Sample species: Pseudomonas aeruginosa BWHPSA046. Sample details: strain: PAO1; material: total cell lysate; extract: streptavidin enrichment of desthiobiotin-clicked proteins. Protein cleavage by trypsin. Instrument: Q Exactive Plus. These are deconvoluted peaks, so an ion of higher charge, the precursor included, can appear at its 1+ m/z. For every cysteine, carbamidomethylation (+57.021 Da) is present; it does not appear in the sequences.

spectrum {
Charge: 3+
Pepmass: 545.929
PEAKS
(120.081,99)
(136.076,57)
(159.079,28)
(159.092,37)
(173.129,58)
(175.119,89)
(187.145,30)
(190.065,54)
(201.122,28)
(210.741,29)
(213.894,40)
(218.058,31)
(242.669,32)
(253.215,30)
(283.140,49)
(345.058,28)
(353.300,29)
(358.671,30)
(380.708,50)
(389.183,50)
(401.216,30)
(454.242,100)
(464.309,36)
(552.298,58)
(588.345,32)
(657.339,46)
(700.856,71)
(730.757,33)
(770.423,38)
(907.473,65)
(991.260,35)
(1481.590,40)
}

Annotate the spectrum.
m/z 175.119: y(1)
m/z 657.339: y(5)
m/z 770.423: y(6)
m/z 907.473: y(7)
m/z 454.242: y(7)++
m/z 552.298: y(9)++
m/z 218.058: b(2)
m/z 700.856: y(11)-H2O++
m/z 190.065: a(2)
m/z 136.076: imm Y
m/z 159.092: imm W

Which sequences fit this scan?
GCEWPVHLYYGVR
Est. probability: 0.99

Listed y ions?
y1, y5, y6, y7 and y9.

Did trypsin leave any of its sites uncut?
Zero missed sites.

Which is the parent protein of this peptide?
Anthranilate dioxygenase reductase (antC, Q9I0W8), residues 235 to 247.

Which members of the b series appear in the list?
b2.